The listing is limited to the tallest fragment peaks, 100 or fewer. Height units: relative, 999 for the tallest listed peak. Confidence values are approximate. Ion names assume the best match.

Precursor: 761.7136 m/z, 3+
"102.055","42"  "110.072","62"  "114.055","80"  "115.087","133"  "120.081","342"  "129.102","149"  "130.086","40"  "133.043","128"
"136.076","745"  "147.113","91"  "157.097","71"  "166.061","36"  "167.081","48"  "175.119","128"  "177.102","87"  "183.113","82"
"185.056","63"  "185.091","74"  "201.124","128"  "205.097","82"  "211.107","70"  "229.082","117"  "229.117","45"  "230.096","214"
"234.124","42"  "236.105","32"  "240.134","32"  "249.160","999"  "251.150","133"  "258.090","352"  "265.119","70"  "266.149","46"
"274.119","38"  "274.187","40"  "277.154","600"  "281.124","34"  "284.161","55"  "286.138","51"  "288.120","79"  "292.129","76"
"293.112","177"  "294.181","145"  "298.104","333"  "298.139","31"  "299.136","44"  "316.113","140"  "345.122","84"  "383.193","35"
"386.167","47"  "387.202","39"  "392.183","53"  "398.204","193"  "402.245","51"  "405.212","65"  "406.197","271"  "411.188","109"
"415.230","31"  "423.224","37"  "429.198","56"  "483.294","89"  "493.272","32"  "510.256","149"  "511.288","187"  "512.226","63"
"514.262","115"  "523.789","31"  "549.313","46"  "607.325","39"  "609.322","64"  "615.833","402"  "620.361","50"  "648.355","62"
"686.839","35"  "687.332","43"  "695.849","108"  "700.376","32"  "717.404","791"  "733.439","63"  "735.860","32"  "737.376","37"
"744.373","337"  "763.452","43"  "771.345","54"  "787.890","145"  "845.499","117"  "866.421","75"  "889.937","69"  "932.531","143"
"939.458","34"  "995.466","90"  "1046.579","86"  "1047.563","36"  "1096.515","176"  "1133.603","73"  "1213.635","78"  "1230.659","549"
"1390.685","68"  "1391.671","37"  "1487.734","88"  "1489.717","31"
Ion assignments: {"y1": 175.119, "y2": 274.187, "y3": 402.245, "y4": 549.313, "y6": 717.404, "y7": 845.499, "y8": 932.531, "y9": 1046.579, "y9^2": 523.789, "y10": 1133.603, "y11": 1230.659, "y11^2": 615.833, "y12": 1390.685, "y12^2": 695.849, "y13": 1487.734, "y13^2": 744.373, "y14^2": 787.890, "y16^2": 889.937, "b2": 277.154, "b3": 406.197, "y6-NH3": 700.376, "y11-NH3": 1213.635, "y11-NH3^2": 607.325, "y12-H2O^2": 686.839, "y12-NH3^2": 687.332, "y13-NH3^2": 735.860, "a2": 249.160, "VG-CO internal": 129.102, "VG internal": 157.097, "SP-H2O internal": 167.081, "GF-CO internal": 177.102, "SP internal": 185.091, "EV-CO internal": 201.124, "GF internal": 205.097, "EV-H2O internal": 211.107, "EV internal": 229.117, "PC(cam)-CO internal": 230.096, "PC(cam) internal": 258.090, "YE-CO internal": 265.119, "GFS-H2O internal": 274.119, "PSN-H2O internal": 281.124, "EVG internal": 286.138, "GFS internal": 292.129, "YE internal": 293.112, "PSN internal": 299.136, "SPC(cam) internal": 345.122, "PSNS internal": 386.167, "YEV internal": 392.183, "PSNSK internal": 514.262, "E immonium": 102.055, "F immonium": 120.081, "C(cam) immonium": 133.043, "Y immonium": 136.076}
Match: LYEVGFSPC(cam)PSNSKPAFQVR (99%)
Mods: carbamidomethylation on C9; Explained intensity: 70%; Backbone bonds with an ion: 16 of 19; Precursor neutral mass: 2282.119 Da; Residues the ladder does not order: L1-Y2, G5-F6, P15-A16

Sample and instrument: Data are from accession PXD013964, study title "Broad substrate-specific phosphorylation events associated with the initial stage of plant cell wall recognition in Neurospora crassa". Sample organism: Neurospora crassa. Recorded for this sample: strain: FGSC 2489; genotype: wild type; medium: Vogel's salts, pre-grown on 2% sucrose; treatment: glucomannodextrins; dose: 2 mM; time: 2 minute. Digest: trypsin. Spectra were acquired on Q Exactive.